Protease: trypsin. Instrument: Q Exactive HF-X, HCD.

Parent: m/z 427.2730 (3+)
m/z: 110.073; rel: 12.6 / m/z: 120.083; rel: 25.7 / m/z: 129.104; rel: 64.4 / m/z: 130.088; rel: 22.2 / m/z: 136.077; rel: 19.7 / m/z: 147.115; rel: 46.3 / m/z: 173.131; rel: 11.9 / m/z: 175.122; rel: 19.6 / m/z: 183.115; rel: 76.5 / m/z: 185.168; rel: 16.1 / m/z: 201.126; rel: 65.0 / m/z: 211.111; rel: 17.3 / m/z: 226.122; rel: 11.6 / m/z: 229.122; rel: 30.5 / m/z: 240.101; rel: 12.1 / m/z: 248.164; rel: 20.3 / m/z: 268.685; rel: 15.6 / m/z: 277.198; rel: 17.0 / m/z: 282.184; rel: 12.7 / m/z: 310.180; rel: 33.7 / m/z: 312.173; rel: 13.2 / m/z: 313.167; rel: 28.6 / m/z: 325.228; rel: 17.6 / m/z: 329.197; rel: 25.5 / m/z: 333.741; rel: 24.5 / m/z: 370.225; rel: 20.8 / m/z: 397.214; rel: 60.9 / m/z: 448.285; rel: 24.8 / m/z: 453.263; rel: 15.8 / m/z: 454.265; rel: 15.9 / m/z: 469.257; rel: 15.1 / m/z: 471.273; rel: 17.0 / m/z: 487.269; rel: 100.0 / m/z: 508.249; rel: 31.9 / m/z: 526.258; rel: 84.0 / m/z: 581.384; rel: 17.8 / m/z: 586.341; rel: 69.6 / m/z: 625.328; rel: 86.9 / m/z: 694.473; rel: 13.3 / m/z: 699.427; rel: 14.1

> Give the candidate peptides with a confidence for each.
KKPQVLVGTPGR, 99%

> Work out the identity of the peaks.
mz,ion
175.12,y1
329.20,y3
487.27,y5
586.34,y6
699.43,y7
129.10,b2^2
581.38,b5
694.47,b6
312.17,y3-17
469.26,y5-18

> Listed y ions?
y1, y3, y5, y6 and y7.

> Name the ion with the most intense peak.
Ion y5 is the peak at m/z 487.269: the last 5 residues (GTPGR), charge 1+.